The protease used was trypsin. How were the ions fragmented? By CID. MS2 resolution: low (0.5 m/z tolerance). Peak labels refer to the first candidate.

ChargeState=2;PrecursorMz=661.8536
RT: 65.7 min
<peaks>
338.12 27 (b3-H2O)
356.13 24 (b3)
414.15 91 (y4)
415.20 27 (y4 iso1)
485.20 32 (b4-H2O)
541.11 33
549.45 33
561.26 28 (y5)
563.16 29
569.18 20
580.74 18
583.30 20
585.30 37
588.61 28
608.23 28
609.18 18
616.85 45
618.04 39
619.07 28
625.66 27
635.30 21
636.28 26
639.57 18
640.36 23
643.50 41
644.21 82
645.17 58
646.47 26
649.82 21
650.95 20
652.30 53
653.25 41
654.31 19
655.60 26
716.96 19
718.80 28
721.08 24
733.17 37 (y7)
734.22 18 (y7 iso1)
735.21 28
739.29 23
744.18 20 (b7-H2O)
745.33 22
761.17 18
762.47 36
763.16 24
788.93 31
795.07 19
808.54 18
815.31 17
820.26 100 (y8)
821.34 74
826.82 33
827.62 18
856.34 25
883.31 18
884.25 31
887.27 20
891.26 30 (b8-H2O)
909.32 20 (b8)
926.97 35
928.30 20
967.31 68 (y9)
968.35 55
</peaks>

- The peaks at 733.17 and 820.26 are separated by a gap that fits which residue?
  Subtraction gives 87.09, which matches the residue mass of serine (S) (87.03).

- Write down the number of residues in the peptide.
  The peptide is 12 residues long.

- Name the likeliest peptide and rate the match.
  ELLFSDGFPVAK
Assignment confidence: 0.99

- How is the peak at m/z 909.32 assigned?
  For m/z 909.32, the assignment is b8: the first 8 residues (ELLFSDGF), charge 1+.

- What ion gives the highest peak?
  The peak at m/z 820.26 is assigned to y8, which represents the last 8 residues (SDGFPVAK), charge 1+.

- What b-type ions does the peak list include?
  b3 and b8.

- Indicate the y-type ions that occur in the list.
  y4, y5, y7, y8 and y9.